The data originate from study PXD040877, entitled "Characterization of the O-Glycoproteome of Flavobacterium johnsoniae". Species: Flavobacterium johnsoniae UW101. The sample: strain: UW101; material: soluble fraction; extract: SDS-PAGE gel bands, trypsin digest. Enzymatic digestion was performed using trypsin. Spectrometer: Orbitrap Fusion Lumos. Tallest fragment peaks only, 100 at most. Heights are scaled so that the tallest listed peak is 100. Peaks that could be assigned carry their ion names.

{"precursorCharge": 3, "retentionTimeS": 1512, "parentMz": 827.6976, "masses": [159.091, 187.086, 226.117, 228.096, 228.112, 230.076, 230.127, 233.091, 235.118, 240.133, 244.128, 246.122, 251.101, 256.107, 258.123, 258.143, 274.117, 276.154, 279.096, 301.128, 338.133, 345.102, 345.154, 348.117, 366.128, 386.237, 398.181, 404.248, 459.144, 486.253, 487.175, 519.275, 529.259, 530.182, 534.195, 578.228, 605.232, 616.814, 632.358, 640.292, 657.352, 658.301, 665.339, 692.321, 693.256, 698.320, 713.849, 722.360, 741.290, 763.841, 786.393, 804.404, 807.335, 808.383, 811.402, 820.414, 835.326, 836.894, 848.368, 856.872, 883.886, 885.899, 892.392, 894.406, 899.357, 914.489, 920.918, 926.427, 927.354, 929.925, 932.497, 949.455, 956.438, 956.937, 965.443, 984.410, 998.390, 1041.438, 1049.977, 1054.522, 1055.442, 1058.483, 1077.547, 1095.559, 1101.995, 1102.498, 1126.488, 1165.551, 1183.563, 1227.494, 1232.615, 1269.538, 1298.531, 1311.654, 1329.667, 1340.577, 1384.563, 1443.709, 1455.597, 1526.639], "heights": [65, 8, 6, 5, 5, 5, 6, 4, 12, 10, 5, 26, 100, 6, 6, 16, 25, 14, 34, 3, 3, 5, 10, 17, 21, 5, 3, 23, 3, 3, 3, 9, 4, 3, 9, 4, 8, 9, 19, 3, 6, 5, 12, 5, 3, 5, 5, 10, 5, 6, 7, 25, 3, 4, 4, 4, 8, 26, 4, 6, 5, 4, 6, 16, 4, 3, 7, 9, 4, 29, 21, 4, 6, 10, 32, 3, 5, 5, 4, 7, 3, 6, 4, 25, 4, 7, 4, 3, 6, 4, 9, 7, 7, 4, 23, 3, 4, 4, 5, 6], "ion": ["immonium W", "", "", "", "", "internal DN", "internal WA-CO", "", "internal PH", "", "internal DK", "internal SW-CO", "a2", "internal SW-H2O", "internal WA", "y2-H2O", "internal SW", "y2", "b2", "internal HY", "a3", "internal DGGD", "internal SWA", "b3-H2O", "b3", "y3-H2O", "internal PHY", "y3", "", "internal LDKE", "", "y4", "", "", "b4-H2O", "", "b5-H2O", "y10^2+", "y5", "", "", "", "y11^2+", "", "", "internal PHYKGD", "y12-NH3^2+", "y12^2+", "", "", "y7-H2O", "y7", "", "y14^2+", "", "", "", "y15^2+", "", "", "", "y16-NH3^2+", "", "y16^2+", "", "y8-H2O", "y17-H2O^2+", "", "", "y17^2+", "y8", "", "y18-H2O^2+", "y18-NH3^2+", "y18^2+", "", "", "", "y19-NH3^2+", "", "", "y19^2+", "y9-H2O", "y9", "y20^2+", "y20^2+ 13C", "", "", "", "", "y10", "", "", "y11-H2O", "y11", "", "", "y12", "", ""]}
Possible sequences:
  DYSWAADGGDNPHYKGDLDKEK 99%
Modifications: none | Mass error: -6.9 ppm | Explained intensity: 78% | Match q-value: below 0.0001 | Protein match: Uncharacterized protein (Fjoh_0916, A5FLH5) | Taxon: Flavobacterium johnsoniae | Neutral mass: 2480.071 Da | Order not fixed by the main ion series: D1-Y2, G9-D10, G16-D17, E21-K22